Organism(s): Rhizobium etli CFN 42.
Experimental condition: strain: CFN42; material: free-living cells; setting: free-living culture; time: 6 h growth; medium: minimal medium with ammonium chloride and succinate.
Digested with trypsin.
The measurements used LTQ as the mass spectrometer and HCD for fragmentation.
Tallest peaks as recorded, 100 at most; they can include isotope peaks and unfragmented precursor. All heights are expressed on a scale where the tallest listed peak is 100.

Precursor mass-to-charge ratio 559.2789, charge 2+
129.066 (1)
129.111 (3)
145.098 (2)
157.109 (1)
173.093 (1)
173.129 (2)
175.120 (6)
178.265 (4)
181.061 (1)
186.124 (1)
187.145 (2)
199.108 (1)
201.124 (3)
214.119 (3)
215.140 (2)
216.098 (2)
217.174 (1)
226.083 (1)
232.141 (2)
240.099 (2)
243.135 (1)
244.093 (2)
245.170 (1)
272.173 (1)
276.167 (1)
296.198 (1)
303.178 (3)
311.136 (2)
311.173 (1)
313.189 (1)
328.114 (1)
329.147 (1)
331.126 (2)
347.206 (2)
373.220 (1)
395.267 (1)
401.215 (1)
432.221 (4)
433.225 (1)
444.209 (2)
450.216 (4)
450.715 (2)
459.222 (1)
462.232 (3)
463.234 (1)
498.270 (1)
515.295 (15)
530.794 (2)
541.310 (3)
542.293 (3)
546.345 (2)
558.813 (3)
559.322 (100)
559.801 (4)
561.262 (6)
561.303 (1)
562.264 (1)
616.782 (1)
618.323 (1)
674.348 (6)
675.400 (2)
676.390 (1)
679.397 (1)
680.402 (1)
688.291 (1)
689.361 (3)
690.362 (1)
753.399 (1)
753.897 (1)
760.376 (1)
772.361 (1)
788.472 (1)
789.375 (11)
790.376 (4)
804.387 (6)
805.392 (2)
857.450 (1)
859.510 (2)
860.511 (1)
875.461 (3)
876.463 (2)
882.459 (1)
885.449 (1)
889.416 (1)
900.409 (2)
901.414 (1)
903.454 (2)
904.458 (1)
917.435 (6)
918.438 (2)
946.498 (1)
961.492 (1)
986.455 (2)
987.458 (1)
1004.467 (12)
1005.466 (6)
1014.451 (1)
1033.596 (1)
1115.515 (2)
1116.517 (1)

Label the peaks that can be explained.
175.120 y1 +R
232.141 y2 +G
303.178 y3 +A
432.221 y4 +E
561.262 y5 +E
674.348 y6 +L
789.375 y7 +D
917.435 y8 +Q
459.222 y8²⁺
1004.467 y9 +S
201.124 b2 +IS
444.209 b4 +QD
157.109 y1-H2O
900.409 y8-NH3
450.216 y8-H2O²⁺
986.455 y9-H2O
311.173 b3-H2O
173.129 a2
331.126 SQD internal
433.225 y4 M+1
450.715 y8-H2O²⁺ M+1
562.264 y5 M+1
790.376 y7 M+1
901.414 y8-NH3 M+1
918.438 y8 M+1
987.458 y9-H2O M+1
1005.466 y9 M+1

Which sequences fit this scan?
ISQDLEEAGR
Confidence in the match: almost certain
Next best: none close

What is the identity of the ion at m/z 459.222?
The peak at m/z 459.222 is assigned to y8²⁺, which represents the last 8 residues (QDLEEAGR), charge 2+.

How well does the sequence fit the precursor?
Using the theoretical m/z of 559.2778, one obtains an error of +1.9 ppm.